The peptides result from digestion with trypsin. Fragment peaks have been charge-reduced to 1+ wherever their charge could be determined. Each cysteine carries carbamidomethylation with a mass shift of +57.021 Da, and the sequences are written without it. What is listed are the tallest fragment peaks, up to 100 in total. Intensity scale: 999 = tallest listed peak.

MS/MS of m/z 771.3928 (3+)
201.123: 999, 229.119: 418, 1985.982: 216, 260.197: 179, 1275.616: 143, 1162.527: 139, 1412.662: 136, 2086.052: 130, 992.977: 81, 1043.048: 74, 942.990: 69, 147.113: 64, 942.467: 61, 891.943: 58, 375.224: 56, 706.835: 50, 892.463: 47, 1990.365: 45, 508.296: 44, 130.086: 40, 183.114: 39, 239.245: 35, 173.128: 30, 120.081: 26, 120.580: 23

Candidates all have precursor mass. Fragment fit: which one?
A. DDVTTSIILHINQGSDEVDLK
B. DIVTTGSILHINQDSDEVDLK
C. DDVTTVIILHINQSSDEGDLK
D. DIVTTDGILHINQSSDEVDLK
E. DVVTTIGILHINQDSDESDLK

B. Matches (b and y ions) = 3 for A, 10 for B, 3 for C, 7 for D and 3 for E.

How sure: 0.99
Ion assignments:
130.086	y1-17
147.113	y1
201.123	a2
229.119	b2
260.197	y2
375.224	y3
706.835	y12^2
891.943	y16^2
942.467	y17^2
1162.527	y10
1275.616	y11
1412.662	y12